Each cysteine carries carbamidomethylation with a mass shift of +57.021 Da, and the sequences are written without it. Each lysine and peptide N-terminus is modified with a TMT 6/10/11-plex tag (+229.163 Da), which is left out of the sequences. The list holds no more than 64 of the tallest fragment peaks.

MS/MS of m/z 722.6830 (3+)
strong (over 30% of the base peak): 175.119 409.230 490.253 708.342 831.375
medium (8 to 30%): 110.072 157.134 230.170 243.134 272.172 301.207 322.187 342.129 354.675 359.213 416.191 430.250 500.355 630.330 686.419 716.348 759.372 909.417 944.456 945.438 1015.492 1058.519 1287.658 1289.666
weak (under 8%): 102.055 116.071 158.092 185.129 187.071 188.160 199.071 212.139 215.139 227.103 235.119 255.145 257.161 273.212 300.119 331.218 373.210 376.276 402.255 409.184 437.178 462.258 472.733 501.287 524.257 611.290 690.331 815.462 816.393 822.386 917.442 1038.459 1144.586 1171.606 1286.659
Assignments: 175.119 [y1 +R]; 272.172 [y2 +P]; 409.230 [y3 +H]; 524.257 [y4 +D]; 611.290 [y5 +S]; 708.342 [y6 +P]; 354.675 [y6^2+]; 822.386 [y7 +N]; 909.417 [y8 +S]; 1038.459 [y9 +E]; 359.213 [b1 +E]; 490.253 [b2 +M]; 716.348 [b4 +PE]; 831.375 [b5 +D]; 944.456 [b6 +L]; 1015.492 [b7 +A]; 158.092 [y1-17]; 255.145 [y2-17]; 690.331 [y6-18]; 331.218 [a1]; 462.258 [a2]; 157.134 [internal-LA-28]; 185.129 [internal-LA]; 215.139 [internal-LE-28]; 227.103 [internal-PE]; 235.119 [internal-HP]; 243.134 [internal-LE]; 300.119 [internal-PSD]; 342.129 [internal-PED]; 437.178 [internal-PSDH]; 102.055 [imm(E)]; 110.072 [imm(H)]; 230.170 [cleaved tag]
Best hit: EMPEDLALESNPSDHPR [very strong]
Molecular formula: C88[13C]4H145N24[15N]O33S; Theoretical neutral mass: 2165.0262 Da; Precursor mass error: +0.5 ppm; Bond coverage: 15 of 16; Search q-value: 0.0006; From protein: Cyclin-Y-like protein 1 (Ccnyl1, D3YUJ3); Protein positions: 76-92; Measured neutral mass: 2165.027 Da
Apparently also in the isolation window: AEAEEGELLVR (2+, m/z 722.90): 430.250 [b2]; 500.355 [y4]; 501.287 [b3]; 630.330 [b4]; 686.419 [y6]; 759.372 [b5]; 815.462 [y7]; 816.393 [b6]; 945.438 [b7]; 1058.519 [b8]; 1144.586 [y10]; 1171.606 [b9]

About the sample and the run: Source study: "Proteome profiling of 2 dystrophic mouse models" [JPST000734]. Organism of origin: Mus musculus. The sample: strain: C57BL/6 background; material: tibialis anterior muscle; health: mixed: healthy and Duchenne muscular dystrophy models; time: 16 weeks of age; multiplexed genotypes: wild type, mdx, mdx52 (3 mice each); fraction: IEF fraction 23. Enzymatic digestion was performed using trypsin. Instrument: Q Exactive (fragmentation by HCD).